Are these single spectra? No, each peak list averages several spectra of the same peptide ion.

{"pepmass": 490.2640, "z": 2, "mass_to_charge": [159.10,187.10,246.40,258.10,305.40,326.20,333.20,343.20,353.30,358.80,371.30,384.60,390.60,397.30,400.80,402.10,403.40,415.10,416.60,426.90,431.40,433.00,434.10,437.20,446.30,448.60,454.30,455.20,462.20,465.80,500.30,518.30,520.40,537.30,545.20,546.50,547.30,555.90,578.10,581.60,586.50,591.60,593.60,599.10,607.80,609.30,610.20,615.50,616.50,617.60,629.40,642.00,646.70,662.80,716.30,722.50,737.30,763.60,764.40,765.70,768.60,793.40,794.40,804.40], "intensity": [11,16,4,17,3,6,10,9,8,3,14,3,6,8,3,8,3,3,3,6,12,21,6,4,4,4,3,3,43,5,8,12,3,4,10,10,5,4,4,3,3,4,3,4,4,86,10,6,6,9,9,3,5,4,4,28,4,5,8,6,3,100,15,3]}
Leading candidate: SVALFESAR, 99%
Modifications: none
Calculated monoisotopic mass: 978.5134 Da
Bond coverage: 5 of 8
Protein match: Putative alpha,alpha-trehalose-phosphate synthase [UDP-forming] 100 kDa subunit (SPAC22F8.05, Q9UUI7)
Residues the ladder does not order: S1-V2, S7-R9
Fragment annotation: 333.20 (y3), 462.20 (y4), 609.30 (y5), 722.50 (y6), 793.40 (y7), 187.10 (b2), 258.10 (b3), 371.30 (b4), 518.30 (b5), 500.30 (b5-18), 629.40 (b6-18), 716.30 (b7-18), 159.10 (a2), 343.20 (a4), 610.20 (y5 13C), 794.40 (y7 13C)

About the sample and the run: Sample from Schizosaccharomyces pombe. Which fragmentation method? CID. Expect fragment mass errors of up to 0.5 m/z.